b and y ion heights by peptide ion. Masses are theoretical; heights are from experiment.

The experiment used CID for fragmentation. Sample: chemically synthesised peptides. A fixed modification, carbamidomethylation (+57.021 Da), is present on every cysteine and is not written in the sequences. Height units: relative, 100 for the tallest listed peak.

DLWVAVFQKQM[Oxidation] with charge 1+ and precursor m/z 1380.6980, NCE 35
415.198 10 b3
422.207 27 y3
514.266 26 b4
550.265 34 y4
585.303 74 b5
684.372 100 b6
697.334 85 y5
796.402 27 y6
831.440 53 b7
867.439 42 y7
959.499 21 b8
966.508 13 y8
1087.594 12 b9
1152.587 12 y9
1215.652 48 b10
1265.671 6 y10

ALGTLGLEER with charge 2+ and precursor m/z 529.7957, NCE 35
175.119 3 y1
185.128 11 b2
242.150 3 b3
302.158 3 y5++
304.162 7 y2
343.198 17 b4
409.224 1 y7++
433.204 18 y3
456.282 31 b5
494.277 11 y9++
513.303 7 b6
546.288 13 y4
603.310 100 y5
626.387 7 b7
716.394 37 y6
755.430 3 b8
817.441 7 y7
874.463 62 y8
884.472 3 b9
987.547 1 y9

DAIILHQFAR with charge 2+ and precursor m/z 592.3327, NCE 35
175.119 2 y1
187.071 5 b2
246.156 3 y2
300.155 43 b3
329.675 13 y5++
332.195 1 b6++
386.217 11 y6++
393.224 12 y3
396.224 1 b7++
413.239 33 b4
442.759 43 y7++
469.758 1 b8++
499.301 35 y8++
505.277 1 b9++
521.283 37 y4
526.324 12 b5
534.819 29 y9++
658.342 100 y5
663.382 17 b6
771.426 88 y6
791.441 10 b7
884.510 51 y7
938.509 5 b8
997.594 2 y8
1009.547 8 b9
1068.631 1 y9

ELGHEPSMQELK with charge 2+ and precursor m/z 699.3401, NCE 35
243.134 1 b2
260.197 7 y2
300.155 1 b3
332.158 1 b6++
368.189 1 y6++
389.239 3 y3
437.214 10 b4
481.237 1 y8++
505.224 1 b9++
517.298 3 y4
549.766 15 y9++
566.257 30 b5
569.745 3 b10++
578.277 23 y10++
626.287 2 b11++
634.819 17 y11++
648.339 2 y5
663.310 3 b6
735.371 3 y6
750.342 1 b7
832.423 100 y7
881.382 2 b8
961.466 31 y8
1009.441 4 b9
1098.525 2 y9
1138.483 12 b10
1155.546 4 y10
1251.567 8 b11
1268.630 1 y11

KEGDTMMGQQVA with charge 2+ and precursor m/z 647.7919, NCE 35
189.123 1 y2
258.145 3 b2
315.166 7 b3
317.182 2 y3
397.165 1 b7++
430.193 5 b4
445.241 3 y4
489.705 2 b9++
502.262 5 y5
531.241 5 b5
553.734 10 b10++
603.268 100 b11++
633.302 13 y6
662.281 7 b6
764.343 2 y7
793.322 10 b7
850.343 2 b8
865.391 2 y8
978.402 5 b9
980.418 1 y9
1037.439 7 y10
1106.460 5 b10
1166.482 9 y11
1205.529 1 b11

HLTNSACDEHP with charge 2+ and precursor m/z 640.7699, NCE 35
251.150 33 b2
253.130 2 y2
277.140 1 b5++
329.118 1 y5++
352.198 3 b3
382.172 10 y3
392.674 1 b7++
450.187 1 b8++
465.175 1 y8++
466.241 3 b4
497.199 4 y4
514.709 1 b9++
515.698 1 y9++
553.273 3 b5
572.240 4 y10++
583.238 100 b10++
624.310 4 b6
657.230 4 y5
728.267 6 y6
784.341 3 b7
815.299 6 y7
899.368 32 b8
929.342 13 y8
1028.410 30 b9
1030.389 79 y9
1143.474 10 y10
1165.469 9 b10

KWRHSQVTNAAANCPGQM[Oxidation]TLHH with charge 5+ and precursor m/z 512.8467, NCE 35
147.071 1 y2++
156.077 2 y1
158.094 1 b2++
169.761 1 y4+++
232.463 1 b5+++
236.145 1 b3++
254.137 1 y4++
261.459 1 y6+++
275.149 1 b6+++
293.136 1 y2
304.674 1 b4++
308.172 1 b7+++
312.817 2 y8+++
315.182 1 b2
327.655 1 y5++
341.854 2 b8+++
348.190 1 b5++
366.160 1 y9+++
379.869 3 b9+++
391.684 1 y6++
403.548 15 b10+++
404.175 16 y10+++
406.220 2 y3
412.220 5 b6++
420.195 2 y7++
427.227 29 b11+++
450.906 16 b12+++
451.533 16 y12+++
461.754 2 b7++
468.721 23 y8++
471.283 2 b3
475.212 3 y13+++
488.920 9 b13+++
507.267 1 y4
512.278 1 b8++
513.226 1 y14+++
542.264 10 b14+++
548.737 13 y9++
569.299 25 b9++
593.622 2 b16+++
604.818 77 b10++
605.758 51 y10++
622.618 1 y17+++
636.308 2 b17+++
640.336 18 b11++
641.277 100 y11++
651.628 1 y18+++
654.303 2 y5
675.855 8 b12++
676.795 22 y12++
697.315 1 y19+++
712.314 2 y13++
732.876 2 b13++
749.348 1 y20+++
769.335 3 y14++
782.361 1 y6
802.383 1 b21+++
811.375 1 y21+++
823.432 1 b6
839.383 1 y7
861.418 1 b15++
869.393 1 y16++
889.929 1 b16++
922.501 1 b7
936.436 1 y8
1023.548 1 b8
1045.468 1 y19++

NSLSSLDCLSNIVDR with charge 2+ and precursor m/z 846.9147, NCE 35
290.146 20 y2
315.166 11 b3
389.214 27 y3
402.198 6 b4
489.230 6 b5
502.298 29 y4
546.261 2 y9++
602.314 9 b6
616.341 30 y5
646.319 5 y11++
689.835 5 y12++
703.373 100 y6
717.341 21 b7
746.377 28 y13++
789.893 10 y14++
816.457 28 y7
877.372 8 b8
976.488 29 y8
990.456 23 b9
1077.488 16 b10
1091.515 73 y9
1191.531 11 b11
1204.599 20 y10
1291.631 33 y11
1304.615 24 b12
1378.663 38 y12
1403.683 15 b13
1491.747 2 y13
1518.710 18 b14

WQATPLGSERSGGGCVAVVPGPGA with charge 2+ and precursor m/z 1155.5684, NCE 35
386.182 1 b3
398.203 63 y5
487.230 2 b4
497.272 23 y6
584.283 1 b5
596.340 1 y7
664.323 1 b13++
667.377 2 y8
697.367 1 b6
735.362 1 y16++
754.388 1 b7
766.446 1 y9
772.849 1 b15++
807.389 1 y18++
822.383 1 b16++
841.420 1 b8
857.902 4 b17++
863.931 2 y19++
907.436 7 b18++
926.476 1 y10
956.970 9 b19++
962.981 1 y21++
970.463 3 b9
983.498 2 y11
998.499 1 y22++
1005.497 5 b20++
1034.007 6 b21++
1040.519 2 y12
1062.529 2 y23++
1097.541 2 y13
1111.045 3 b23++
1126.564 3 b10
1184.573 1 y14
1213.596 2 b11
1270.617 2 b12
1327.639 3 b13
1340.674 3 y15
1384.660 2 b14
1469.717 2 y16
1544.691 1 b15
1556.749 1 y17
1613.770 3 y18
1643.760 6 b16
1714.797 4 b17
1726.854 1 y19
1813.865 24 b18
1823.907 7 y20
1912.933 100 b19
1924.955 1 y21

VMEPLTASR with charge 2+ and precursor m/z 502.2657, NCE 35
175.119 8 y1
231.116 31 b2
262.151 6 y2
274.164 6 y5++
322.690 3 y6++
333.188 7 y3
360.159 37 b3
387.211 20 y7++
434.236 6 y4
452.731 9 y8++
457.212 2 b4
547.320 2 y5
570.296 3 b5
644.373 100 y6
671.343 4 b6
742.380 4 b7
773.415 73 y7
829.412 2 b8
904.456 3 y8

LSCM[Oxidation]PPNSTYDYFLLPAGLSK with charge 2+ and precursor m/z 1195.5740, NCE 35
347.229 1 y3
361.154 1 b3
404.250 3 y4
475.287 1 y5
508.189 7 b4
572.340 100 y6
605.242 1 b5
612.337 1 y11++
685.424 21 y7
702.295 1 b6
744.393 1 y13++
798.508 13 y8
816.338 3 b7
844.930 1 y15++
893.457 1 y16++
903.370 3 b8
941.983 74 y17++
945.577 13 y9
1004.418 3 b9
1095.516 13 y19++
1108.640 13 y10
1139.032 1 y20++
1167.481 10 b10
1223.667 8 y11
1282.508 7 b11
1386.730 10 y12
1445.571 4 b12
1487.778 10 y13
1574.810 14 y14
1592.640 6 b13
1688.853 7 y15
1705.724 14 b14
1785.906 8 y16
1818.808 60 b15
1882.958 41 y17
1915.860 1 b16
1986.898 2 b17

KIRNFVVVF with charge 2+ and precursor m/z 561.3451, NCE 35
166.086 17 y1
242.186 1 b2
265.155 5 y2
330.203 1 b5++
364.223 1 y3
379.737 4 b6++
398.287 1 b3
429.271 32 b7++
463.292 1 y4
478.806 100 b8++
497.298 1 y8++
512.330 1 b4
610.360 1 y5
659.399 1 b5
758.467 7 b6
857.536 17 b7
880.504 1 y7
956.604 95 b8
993.588 2 y8